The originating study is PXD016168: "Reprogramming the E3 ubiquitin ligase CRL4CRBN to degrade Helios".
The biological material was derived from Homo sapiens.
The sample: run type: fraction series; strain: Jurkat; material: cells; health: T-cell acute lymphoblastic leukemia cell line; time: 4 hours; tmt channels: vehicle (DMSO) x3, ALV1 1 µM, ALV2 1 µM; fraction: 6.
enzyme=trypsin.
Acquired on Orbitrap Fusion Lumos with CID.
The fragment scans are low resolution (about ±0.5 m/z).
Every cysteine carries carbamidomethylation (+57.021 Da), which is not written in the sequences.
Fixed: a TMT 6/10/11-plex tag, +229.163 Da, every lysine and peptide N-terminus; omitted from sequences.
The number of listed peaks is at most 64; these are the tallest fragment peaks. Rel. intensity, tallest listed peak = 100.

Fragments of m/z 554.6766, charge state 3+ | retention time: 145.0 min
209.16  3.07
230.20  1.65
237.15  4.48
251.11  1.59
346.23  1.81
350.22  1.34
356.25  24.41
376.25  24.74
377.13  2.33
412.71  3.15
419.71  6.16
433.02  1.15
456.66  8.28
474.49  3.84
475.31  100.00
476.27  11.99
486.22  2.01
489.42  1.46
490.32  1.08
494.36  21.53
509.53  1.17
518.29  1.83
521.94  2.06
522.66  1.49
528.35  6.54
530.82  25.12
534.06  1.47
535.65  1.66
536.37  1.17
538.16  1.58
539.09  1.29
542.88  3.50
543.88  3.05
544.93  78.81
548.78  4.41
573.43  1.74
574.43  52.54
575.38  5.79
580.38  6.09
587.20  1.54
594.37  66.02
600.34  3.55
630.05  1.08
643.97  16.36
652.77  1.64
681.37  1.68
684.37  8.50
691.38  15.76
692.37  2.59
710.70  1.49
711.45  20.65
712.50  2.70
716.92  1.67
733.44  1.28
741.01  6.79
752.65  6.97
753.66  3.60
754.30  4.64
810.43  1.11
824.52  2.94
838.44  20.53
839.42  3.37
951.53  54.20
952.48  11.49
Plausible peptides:
* AVQYFLHVVK	firm
Modified residues: only the fixed ones; Calculated monoisotopic mass: 1661.0070 Da; Precursor mass error: +0.6 ppm; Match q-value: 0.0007; Source protein: Vacuolar protein sorting-associated protein 4B (VPS4B, O75351); Measured neutral mass: 1661.008 Da; Order taken from the database: A1-Q3
Identified fragments:
209.16  3.07 <?>
230.20  1.65 <?>
237.15  4.48 <?>
251.11  1.59 <?>
346.23  1.81 <?>
350.22  1.34 <?>
356.25  24.41 <y4^2+>
376.25  24.74 <y1>
377.13  2.33 <y1 isotope>
412.71  3.15 <y5^2+>
419.71  6.16 <b5^2+>
433.02  1.15 <?>
456.66  8.28 <?>
474.49  3.84 <?>
475.31  100.00 <y2>
476.27  11.99 <?>
486.22  2.01 <y6^2+>
489.42  1.46 <?>
490.32  1.08 <?>
494.36  21.53 <?>
509.53  1.17 <?>
518.29  1.83 <?>
521.94  2.06 <?>
522.66  1.49 <?>
528.35  6.54 <b3>
530.82  25.12 <?>
534.06  1.47 <?>
535.65  1.66 <?>
536.37  1.17 <?>
538.16  1.58 <?>
539.09  1.29 <?>
542.88  3.50 <?>
543.88  3.05 <?>
544.93  78.81 <b7^2+>
548.78  4.41 <?>
573.43  1.74 <?>
574.43  52.54 <y3>
575.38  5.79 <y3 isotope>
580.38  6.09 <?>
587.20  1.54 <?>
594.37  66.02 <b8^2+>
600.34  3.55 <?>
630.05  1.08 <?>
643.97  16.36 <b9^2+>
652.77  1.64 <?>
681.37  1.68 <?>
684.37  8.50 <?>
691.38  15.76 <b4>
692.37  2.59 <b4 isotope>
710.70  1.49 <?>
711.45  20.65 <y4>
712.50  2.70 <y4 isotope>
716.92  1.67 <?>
733.44  1.28 <?>
741.01  6.79 <?>
752.65  6.97 <?>
753.66  3.60 <?>
754.30  4.64 <?>
810.43  1.11 <?>
824.52  2.94 <y5>
838.44  20.53 <b5>
839.42  3.37 <b5 isotope>
951.53  54.20 <b6>
952.48  11.49 <b6 isotope>